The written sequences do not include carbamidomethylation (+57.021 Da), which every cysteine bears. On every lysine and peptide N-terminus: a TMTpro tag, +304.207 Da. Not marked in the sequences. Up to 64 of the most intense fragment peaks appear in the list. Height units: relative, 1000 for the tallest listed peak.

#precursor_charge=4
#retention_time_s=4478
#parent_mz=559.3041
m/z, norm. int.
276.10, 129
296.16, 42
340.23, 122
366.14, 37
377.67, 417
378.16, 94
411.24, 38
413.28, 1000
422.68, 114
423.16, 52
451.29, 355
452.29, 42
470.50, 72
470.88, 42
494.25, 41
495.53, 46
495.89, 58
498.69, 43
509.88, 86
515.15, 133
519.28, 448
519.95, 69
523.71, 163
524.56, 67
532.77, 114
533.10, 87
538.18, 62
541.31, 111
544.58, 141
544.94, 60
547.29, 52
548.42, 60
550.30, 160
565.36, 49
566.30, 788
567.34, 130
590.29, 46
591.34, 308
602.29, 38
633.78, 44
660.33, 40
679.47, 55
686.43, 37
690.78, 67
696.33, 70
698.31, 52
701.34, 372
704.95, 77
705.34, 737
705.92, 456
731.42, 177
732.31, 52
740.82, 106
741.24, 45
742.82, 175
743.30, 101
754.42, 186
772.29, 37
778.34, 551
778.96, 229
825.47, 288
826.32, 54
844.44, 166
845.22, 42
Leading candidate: GASAYAPENTFAAIDK [99%]
Modified residues: only the fixed ones; Elemental formula: C88[13C]14H158N20[15N]4O31; Error: -0.1 ppm; Matched intensity: 39%; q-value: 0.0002; Precursor neutral mass: 2233.187 Da; Stretches of unproven order: G1-A4, P7-T10, F11-A12
Fragment ions:
- 451.29: y1
- 566.30: y2
- 679.47: y3
- 340.23: y3^2
- 705.34: y10^2
- 740.82: y11^2
- 591.34: b4
- 754.42: b5
- 825.47: b6
- 633.78: b10^2
- 742.82: b12^2
- 778.34: b13^2
- 452.29: y1 iso1
- 567.34: y2 iso1
- 826.32: b6 iso1

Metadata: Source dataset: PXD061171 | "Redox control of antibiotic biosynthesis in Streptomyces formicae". Organism(s): Streptomyces formicae. Conditions of this sample: material: whole-cell biomass; medium: SFM agar; time: 5 days growth. Enzyme: trypsin. Mass spectrometer: Orbitrap Eclipse. Fragmentation method: CID. Fragment m/z values are accurate only to about 0.5.